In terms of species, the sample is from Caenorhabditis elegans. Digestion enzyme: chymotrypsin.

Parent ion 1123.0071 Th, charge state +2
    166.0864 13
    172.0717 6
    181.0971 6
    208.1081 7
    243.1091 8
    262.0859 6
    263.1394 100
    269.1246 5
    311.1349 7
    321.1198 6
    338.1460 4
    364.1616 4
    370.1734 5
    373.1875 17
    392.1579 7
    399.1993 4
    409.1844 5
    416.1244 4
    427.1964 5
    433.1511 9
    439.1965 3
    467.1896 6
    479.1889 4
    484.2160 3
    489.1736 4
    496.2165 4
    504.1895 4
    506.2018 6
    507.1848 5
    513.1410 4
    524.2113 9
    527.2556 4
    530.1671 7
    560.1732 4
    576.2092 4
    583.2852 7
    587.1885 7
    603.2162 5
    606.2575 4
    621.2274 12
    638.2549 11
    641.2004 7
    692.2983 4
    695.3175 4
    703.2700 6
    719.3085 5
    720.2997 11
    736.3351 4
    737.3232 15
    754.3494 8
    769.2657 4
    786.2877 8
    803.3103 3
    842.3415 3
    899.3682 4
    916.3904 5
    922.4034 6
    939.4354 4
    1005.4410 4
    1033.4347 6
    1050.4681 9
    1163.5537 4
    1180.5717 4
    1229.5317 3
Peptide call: NGPSANNVGQGAIGNNM(ox)NGAQPF (prob. 90%)
Calculated mass: 2243.9978 Da | Error: +0.8 ppm | Matched intensity: 57% | Bond coverage: 8 of 22 | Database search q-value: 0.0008 | Source protein: Prion-like-(Q/N-rich)-domain-bearing protein (pqn-70, Q7JLH5) | Location: 121-143 | Organism: Caenorhabditis elegans | Neutral mass: 2244.000 Da
Peak annotations: [(263.1394, "y2"), (373.1875, "y3-H2O"), (737.3232, "b8-NH3"), (166.0864, "y1"), (638.2549, "b7-NH3"), (1050.4681, "b12-NH3"), (524.2113, "b6-NH3"), (433.1511, "int(GNNM(ox))"), (243.1091, "int(GQG)"), (754.3494, "b8"), (583.2852, "int(PSANNV)"), (922.4034, "b10-NH3"), (262.0859, "int(NM(ox))"), (172.0717, "b2"), (370.1734, "int(PSAN)"), (409.1844, "b5-H2O"), (427.1964, "b5"), (269.1246, "b3"), (338.1460, "b4-H2O"), (399.1993, "a5"), (939.4354, "b10"), (1163.5537, "b13-NH3"), (736.3351, "b8-H2O"), (1180.5717, "b13"), (484.2160, "int(PSANN)")]